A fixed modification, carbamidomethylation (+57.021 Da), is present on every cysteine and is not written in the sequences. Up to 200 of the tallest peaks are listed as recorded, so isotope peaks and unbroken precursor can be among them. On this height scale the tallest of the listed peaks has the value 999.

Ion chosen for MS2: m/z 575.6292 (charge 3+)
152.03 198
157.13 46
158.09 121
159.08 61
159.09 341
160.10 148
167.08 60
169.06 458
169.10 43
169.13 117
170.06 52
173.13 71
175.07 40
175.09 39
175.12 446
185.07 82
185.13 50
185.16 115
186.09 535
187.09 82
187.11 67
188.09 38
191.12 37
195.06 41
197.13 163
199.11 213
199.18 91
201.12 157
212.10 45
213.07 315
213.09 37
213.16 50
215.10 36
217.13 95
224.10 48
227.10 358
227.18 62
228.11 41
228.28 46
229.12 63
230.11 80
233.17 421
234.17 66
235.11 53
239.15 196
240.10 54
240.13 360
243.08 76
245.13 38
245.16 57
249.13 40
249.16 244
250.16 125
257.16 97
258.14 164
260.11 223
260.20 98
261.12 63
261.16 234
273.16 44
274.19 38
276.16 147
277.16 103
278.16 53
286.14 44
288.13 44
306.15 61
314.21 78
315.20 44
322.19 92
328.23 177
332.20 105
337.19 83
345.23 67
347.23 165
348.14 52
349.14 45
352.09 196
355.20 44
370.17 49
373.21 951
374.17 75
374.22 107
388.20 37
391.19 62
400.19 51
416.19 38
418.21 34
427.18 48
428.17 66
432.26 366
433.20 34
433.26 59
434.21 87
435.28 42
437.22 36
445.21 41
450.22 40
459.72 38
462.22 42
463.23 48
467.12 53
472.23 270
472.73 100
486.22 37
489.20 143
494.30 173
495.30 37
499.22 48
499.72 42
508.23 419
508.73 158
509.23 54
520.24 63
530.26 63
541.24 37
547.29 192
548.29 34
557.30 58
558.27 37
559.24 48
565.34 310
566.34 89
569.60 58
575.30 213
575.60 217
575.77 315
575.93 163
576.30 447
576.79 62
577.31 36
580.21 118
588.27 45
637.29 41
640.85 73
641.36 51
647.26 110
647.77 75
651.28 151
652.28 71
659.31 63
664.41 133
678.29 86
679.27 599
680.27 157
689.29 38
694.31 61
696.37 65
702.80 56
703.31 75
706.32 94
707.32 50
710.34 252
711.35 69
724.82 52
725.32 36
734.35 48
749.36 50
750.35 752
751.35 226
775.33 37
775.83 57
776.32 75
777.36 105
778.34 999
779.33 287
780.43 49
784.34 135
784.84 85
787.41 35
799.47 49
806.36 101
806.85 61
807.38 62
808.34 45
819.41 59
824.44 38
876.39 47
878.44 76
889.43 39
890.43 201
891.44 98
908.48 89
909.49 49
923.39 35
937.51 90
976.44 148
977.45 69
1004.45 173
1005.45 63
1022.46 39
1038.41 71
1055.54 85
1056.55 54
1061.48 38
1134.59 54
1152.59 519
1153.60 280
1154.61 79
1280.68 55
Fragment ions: 186.09 b2 | 1152.59 y10 | 169.06 b2-17 | 565.34 y5 | 1153.60 y10 iso1 | 494.30 y4 | 347.23 y3 | 664.41 y6 | 158.09 a2 | 260.20 y2 | 908.48 y8 | 566.34 y5 iso1 | 1055.54 y9 | 187.09 b2 iso1 | 1154.61 y10 iso2 | 640.85 y11(2+) | 696.37 y12-17(2+) | 1056.55 y9 iso1 | 1134.59 y10-18 | 170.06 b2-17 iso1 | 909.49 y8 iso1 | 1061.48 b9 | 495.30 y4 iso1
Ranked matches:
1. GQMQKPFEDVAFSLK (0.99)
Modifications: none
Chemical formula: C78H121N19O23S
Matched intensity: 15%
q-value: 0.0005
Protein's organism: Bombyx mori
Neutral mass: 1723.866 Da
Residues whose order the peaks leave open: G1-Q2, M3-Q4, E8-D9, L14-K15

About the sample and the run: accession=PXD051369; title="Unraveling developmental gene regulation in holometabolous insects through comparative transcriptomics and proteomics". The sample originates from Bombyx mori. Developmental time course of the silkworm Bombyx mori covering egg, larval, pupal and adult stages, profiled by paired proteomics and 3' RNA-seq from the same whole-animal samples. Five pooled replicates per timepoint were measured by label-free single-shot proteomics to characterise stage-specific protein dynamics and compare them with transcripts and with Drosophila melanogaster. The sample: material: whole animal; time: egg, freshly laid (white); stage: egg. Digestion protease: trypsin. Instrument: Orbitrap Exploris 480; fragmentation: HCD.